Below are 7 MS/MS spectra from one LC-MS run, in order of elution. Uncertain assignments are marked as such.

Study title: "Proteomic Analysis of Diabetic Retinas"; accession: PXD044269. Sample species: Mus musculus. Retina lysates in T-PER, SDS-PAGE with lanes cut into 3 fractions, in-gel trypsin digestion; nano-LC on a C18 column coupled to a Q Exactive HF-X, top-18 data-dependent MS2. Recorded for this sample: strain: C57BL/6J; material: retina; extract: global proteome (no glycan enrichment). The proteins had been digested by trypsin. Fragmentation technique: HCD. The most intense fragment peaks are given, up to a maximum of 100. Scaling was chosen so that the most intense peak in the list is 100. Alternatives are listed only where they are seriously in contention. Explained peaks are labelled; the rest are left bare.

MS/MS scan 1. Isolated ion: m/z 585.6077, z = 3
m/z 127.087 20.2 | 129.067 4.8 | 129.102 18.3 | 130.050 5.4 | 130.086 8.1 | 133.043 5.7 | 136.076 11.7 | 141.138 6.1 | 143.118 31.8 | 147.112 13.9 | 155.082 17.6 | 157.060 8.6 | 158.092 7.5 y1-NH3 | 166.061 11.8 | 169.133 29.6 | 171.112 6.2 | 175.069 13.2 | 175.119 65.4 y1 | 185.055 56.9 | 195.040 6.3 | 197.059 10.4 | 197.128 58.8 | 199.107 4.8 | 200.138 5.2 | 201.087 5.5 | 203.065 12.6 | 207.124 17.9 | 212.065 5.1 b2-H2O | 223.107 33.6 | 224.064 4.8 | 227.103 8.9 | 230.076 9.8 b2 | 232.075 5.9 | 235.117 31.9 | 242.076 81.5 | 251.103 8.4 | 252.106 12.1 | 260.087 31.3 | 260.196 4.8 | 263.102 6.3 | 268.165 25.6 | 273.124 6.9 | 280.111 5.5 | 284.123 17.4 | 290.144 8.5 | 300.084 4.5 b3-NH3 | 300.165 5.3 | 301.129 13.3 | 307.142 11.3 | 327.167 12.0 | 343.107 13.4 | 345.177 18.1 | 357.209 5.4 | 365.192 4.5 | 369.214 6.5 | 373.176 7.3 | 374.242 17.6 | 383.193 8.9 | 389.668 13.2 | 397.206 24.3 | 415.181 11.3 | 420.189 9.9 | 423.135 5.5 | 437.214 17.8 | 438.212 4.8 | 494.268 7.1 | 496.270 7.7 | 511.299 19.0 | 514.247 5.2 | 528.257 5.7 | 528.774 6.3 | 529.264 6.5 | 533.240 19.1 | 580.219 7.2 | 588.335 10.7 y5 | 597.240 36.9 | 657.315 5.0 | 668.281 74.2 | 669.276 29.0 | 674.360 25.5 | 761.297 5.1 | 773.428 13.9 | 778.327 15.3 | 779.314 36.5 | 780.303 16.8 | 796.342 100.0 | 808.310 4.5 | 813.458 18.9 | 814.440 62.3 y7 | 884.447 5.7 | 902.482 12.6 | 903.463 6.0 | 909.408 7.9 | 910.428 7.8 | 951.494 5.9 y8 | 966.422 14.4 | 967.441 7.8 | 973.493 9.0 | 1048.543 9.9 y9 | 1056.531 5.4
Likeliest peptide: DNSDFGAPHPQ[+0.9840]VQSVR
Chance of being right: 0.50
Alternatives: DNSDFGAPHPQVQ[+0.9840]SVR, 0.10
Neutral mass: 1753.801 Da

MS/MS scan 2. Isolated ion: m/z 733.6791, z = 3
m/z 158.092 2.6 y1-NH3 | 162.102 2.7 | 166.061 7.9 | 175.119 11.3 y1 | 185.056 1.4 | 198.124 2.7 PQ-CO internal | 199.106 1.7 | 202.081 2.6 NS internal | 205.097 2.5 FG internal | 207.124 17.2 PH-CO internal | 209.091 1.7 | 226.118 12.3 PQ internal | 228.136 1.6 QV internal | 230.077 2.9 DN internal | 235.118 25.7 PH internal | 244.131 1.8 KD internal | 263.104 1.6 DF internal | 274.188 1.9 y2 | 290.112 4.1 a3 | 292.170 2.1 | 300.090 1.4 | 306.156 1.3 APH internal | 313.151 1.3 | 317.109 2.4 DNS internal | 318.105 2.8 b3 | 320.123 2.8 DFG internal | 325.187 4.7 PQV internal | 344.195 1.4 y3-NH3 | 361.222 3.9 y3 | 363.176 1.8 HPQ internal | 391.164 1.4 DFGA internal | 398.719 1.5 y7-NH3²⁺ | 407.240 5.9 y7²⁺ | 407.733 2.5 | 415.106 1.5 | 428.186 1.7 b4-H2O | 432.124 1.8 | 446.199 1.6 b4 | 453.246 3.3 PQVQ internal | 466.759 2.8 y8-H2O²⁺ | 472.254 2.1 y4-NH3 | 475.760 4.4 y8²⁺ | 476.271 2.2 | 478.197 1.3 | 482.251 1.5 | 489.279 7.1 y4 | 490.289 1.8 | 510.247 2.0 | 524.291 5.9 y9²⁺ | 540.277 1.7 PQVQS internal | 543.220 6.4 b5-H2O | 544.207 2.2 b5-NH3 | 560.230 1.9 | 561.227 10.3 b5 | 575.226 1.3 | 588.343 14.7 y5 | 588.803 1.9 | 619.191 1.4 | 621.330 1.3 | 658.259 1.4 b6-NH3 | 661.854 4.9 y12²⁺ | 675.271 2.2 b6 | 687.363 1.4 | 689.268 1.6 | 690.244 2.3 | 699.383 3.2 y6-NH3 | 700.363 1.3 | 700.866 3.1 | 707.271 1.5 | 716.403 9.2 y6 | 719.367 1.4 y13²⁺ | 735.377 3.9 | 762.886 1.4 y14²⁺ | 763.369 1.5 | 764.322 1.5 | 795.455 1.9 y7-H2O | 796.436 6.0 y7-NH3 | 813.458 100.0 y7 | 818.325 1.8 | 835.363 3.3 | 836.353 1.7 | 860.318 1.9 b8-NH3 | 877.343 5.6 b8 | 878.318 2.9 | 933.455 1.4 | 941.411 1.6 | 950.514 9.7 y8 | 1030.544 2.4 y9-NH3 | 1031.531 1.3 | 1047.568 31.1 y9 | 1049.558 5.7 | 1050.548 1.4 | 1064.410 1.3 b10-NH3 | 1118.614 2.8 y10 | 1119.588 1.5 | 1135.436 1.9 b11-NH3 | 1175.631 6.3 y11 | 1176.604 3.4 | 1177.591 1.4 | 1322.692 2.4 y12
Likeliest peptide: GD[-18.0106]YKDNSDFGAPHPQVQSVR
Chance of being right: 0.70
Alternatives: GDYKD[-18.0106]NSDFGAPHPQVQSVR, 0.15
Species: Mus musculus; Neutral mass: 2198.015 Da

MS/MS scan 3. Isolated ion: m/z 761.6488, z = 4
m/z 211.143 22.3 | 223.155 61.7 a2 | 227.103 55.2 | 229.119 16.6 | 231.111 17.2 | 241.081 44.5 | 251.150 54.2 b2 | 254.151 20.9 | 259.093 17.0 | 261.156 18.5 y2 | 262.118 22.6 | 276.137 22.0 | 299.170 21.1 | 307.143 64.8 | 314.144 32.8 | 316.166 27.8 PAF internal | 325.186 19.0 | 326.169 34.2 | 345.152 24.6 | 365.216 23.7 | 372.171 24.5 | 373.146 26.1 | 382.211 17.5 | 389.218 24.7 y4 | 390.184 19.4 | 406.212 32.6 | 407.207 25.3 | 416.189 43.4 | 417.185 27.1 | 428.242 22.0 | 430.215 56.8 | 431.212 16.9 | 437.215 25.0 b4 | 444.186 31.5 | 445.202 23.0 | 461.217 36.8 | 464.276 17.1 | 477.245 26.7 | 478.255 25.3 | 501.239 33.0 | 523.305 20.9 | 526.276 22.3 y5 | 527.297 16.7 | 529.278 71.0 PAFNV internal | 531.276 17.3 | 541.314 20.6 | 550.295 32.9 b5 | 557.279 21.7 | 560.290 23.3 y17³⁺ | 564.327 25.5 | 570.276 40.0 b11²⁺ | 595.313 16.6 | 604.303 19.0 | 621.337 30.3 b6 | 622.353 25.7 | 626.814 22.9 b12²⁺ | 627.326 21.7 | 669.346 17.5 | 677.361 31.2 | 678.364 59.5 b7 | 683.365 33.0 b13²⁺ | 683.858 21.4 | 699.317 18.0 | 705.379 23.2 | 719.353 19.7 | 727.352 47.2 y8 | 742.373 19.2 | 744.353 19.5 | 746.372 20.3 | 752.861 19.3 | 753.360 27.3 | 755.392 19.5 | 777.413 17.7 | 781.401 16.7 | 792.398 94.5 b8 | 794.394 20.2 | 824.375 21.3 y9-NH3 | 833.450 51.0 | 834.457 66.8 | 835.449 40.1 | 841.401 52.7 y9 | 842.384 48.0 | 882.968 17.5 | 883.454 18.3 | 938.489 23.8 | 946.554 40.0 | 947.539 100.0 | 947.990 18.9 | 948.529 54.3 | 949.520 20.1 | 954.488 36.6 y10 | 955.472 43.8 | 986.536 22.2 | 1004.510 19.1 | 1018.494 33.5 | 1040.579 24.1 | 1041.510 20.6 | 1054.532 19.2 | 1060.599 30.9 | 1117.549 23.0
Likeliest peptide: HIADLAGNPEVILPVPAFNVINGGSHAGNK + a sodium ion in place of a proton (+21.982 Da) (site open)
Chance of being right: 0.90
Neutral mass: 3042.566 Da

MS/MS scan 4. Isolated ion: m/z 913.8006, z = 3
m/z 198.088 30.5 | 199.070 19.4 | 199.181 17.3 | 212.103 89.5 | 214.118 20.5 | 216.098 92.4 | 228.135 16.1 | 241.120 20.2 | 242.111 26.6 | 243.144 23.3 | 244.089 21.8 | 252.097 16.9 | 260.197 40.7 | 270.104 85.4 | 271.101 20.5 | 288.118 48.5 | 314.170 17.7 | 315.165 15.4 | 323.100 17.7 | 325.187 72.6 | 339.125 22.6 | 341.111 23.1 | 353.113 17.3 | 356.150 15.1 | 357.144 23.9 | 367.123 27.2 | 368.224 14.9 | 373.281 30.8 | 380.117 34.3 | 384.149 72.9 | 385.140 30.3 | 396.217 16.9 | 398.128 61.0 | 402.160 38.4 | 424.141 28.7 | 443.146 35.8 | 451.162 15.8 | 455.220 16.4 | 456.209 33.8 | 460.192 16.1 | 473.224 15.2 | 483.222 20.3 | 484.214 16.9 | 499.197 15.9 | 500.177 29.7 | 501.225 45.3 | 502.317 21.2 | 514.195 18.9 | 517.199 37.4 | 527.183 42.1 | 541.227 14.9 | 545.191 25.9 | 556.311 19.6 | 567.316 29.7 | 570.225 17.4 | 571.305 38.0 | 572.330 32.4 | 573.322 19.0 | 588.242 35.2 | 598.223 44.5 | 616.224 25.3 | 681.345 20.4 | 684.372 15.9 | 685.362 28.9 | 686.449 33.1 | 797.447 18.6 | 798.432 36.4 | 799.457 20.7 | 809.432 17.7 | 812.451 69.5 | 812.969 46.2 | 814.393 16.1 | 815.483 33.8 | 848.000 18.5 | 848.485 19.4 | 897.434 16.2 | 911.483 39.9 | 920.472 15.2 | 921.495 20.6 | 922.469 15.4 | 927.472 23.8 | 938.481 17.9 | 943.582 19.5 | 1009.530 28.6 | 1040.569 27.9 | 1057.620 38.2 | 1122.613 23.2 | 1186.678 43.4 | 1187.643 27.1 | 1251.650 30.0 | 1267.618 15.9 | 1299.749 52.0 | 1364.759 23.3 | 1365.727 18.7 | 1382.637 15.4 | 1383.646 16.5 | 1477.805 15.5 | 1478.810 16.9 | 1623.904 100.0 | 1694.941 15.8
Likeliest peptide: not identified
Neutral mass: 2738.380 Da

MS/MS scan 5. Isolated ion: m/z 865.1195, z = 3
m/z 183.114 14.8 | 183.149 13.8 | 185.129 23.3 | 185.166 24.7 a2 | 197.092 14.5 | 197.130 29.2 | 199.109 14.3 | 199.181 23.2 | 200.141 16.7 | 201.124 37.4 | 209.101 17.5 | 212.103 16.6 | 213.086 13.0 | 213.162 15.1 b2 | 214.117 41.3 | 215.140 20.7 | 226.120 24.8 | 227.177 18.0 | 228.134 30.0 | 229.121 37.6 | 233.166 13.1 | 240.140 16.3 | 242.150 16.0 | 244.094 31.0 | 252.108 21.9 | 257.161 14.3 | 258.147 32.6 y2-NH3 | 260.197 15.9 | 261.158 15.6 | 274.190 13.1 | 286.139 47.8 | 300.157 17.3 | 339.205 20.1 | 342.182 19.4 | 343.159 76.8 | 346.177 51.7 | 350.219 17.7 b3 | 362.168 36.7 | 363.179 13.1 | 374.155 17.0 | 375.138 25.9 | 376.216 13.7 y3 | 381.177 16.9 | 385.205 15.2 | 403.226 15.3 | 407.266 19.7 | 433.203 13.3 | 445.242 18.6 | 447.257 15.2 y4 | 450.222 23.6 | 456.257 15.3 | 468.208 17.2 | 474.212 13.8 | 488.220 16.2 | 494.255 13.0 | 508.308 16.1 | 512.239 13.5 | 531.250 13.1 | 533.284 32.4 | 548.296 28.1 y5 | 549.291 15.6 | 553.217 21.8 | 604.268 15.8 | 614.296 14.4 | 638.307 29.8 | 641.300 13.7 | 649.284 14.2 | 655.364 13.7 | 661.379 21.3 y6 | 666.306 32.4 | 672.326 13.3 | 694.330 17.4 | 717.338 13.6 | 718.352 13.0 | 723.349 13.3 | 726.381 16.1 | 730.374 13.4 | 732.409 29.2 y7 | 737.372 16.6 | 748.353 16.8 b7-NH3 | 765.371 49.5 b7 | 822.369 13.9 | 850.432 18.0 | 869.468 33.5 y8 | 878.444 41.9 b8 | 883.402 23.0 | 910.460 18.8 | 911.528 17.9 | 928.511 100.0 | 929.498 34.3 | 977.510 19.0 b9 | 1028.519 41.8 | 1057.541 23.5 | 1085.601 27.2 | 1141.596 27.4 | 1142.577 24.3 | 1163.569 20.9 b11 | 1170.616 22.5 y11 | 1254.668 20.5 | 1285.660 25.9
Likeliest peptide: VIHD[-18.0106]NFGIVEGLM[+15.9949]TTVHAITATQK
Chance of being right: 0.35
Neutral mass: 2592.337 Da

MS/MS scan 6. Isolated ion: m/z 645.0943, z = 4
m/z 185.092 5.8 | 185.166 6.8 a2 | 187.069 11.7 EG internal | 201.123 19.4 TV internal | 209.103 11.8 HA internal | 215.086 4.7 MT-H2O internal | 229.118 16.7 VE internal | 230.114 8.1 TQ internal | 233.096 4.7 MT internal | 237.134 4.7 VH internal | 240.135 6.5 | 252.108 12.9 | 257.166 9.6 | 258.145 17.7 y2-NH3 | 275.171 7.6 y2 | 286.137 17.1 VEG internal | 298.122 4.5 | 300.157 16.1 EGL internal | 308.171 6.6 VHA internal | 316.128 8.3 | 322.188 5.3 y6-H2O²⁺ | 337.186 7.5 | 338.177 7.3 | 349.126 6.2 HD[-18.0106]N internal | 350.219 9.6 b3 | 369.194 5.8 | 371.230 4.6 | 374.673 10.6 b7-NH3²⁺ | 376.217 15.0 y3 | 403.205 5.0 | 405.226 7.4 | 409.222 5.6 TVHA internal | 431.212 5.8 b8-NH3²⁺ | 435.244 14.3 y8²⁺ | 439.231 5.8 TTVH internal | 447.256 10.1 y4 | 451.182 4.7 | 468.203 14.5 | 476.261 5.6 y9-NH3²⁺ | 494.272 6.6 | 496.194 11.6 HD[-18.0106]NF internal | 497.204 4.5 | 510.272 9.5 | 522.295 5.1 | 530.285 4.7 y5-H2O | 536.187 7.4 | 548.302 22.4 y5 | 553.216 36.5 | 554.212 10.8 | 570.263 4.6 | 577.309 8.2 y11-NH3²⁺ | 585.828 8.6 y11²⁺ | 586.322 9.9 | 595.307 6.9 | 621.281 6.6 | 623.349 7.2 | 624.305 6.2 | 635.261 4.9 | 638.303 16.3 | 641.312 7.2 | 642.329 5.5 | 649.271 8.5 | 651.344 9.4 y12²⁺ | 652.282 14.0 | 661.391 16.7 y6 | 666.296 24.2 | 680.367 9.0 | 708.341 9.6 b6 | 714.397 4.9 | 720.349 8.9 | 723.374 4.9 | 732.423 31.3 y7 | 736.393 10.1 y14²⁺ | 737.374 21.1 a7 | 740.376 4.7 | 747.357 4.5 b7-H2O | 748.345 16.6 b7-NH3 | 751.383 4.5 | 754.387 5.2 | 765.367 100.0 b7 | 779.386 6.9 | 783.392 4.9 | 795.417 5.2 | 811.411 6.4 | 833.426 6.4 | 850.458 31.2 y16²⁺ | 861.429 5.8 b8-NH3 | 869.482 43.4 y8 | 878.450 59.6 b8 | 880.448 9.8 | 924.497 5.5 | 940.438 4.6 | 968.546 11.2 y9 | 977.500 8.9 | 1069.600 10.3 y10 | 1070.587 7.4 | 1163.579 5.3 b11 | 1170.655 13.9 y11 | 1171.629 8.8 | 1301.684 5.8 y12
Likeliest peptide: VIHD[-18.0106]NFGIVEGLMTTVHAITATQK
Chance of being right: 0.85
Theoretical neutral mass: 2576.3421 Da; Share of listed intensity explained: 63%; Neutral mass: 2576.348 Da

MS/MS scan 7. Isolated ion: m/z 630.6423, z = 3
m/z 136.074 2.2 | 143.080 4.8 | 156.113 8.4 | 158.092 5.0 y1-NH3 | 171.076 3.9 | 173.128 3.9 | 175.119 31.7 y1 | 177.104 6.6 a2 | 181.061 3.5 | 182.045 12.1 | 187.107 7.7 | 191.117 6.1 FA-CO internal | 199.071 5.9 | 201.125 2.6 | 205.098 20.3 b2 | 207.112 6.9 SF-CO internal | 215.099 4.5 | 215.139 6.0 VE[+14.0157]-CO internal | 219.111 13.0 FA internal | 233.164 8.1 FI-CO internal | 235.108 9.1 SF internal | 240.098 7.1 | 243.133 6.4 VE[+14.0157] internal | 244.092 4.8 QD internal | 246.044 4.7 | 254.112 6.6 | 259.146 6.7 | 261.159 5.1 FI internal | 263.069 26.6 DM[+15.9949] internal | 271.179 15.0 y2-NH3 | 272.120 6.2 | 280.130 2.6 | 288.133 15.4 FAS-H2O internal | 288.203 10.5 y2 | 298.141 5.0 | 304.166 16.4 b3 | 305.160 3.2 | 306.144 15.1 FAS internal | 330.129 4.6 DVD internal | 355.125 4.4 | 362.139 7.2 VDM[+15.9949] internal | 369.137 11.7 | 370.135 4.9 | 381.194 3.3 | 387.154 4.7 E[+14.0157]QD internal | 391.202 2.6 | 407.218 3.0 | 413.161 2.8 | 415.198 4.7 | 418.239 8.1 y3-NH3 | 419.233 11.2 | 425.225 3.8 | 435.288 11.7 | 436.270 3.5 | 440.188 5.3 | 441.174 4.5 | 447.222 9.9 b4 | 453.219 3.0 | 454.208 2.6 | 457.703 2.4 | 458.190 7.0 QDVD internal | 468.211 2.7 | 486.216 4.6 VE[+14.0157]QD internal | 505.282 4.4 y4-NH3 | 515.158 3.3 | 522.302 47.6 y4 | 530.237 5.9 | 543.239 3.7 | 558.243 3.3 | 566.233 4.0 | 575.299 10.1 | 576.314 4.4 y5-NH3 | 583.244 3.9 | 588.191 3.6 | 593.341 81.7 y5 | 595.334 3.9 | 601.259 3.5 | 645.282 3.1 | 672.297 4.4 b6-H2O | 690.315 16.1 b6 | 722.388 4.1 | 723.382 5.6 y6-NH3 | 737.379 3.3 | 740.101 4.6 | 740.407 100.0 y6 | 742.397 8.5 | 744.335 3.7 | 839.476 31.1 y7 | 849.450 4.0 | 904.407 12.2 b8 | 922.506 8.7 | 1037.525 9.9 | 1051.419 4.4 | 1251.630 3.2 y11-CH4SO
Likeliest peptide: FGVE[+14.0157]QDVDM[+15.9949]VFASFIR
Chance of being right: 0.85
Theoretical neutral mass: 1888.9029 Da; Share of listed intensity explained: 67%; Species: Mus musculus; Neutral mass: 1888.905 Da